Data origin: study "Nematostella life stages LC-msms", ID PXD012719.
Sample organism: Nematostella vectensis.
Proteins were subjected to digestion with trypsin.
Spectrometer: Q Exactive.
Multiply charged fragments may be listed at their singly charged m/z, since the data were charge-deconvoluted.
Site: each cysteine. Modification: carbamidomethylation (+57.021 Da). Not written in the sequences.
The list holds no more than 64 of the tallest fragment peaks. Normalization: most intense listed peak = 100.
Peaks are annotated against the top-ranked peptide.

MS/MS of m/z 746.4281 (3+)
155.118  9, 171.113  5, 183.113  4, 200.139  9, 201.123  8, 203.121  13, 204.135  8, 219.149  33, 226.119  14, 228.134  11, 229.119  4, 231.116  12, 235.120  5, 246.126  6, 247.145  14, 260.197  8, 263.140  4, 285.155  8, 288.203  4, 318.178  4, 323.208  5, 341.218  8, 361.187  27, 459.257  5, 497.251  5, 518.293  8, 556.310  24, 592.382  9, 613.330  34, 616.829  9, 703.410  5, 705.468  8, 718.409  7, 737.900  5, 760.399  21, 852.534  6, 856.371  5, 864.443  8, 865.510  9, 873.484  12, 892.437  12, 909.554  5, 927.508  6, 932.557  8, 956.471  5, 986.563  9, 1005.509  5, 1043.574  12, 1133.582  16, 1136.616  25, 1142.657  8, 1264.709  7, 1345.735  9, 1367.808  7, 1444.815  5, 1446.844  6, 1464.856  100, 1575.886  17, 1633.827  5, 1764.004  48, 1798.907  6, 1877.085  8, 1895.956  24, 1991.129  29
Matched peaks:
204.135 → y2 +GK
459.257 → y5 +PGT
556.310 → y6 +P
613.330 → y7 +G
760.399 → y8 +F
873.484 → y9 +L
986.563 → y10 +L
1142.657 → y12 +GV
1367.808 → y14 +PK
1464.856 → y15 +P
1764.004 → y18 +GIE
1877.085 → y19 +L
1991.129 → y20 +N
247.145 → b2 +FV
361.187 → b3 +N
1446.844 → y15-H2O
1575.886 → y16-H2O
219.149 → a2
171.113 → int LG
200.139 → int NL-CO
228.134 → int NL
285.155 → int NLG
323.208 → int PPK
592.382 → int PPKGVL
Candidate: FVNLGIEPPKGVLLFGPPGTGK, 99%
Mods: none | Error: +0.2 ppm | Cleavages seen: 13 of 21 | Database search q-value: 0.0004 | Source protein: 26S proteasome regulatory subunit 7 (NEMVEDRAFT_v1g189255, A7SFJ3) | Residues: 202-223 | Species: Nematostella vectensis | Precursor neutral mass: 2236.262 Da | Order not fixed by the main ion series: F1-V2, G5-E7, P9-K10, G11-V12, P18-T20, G21-K22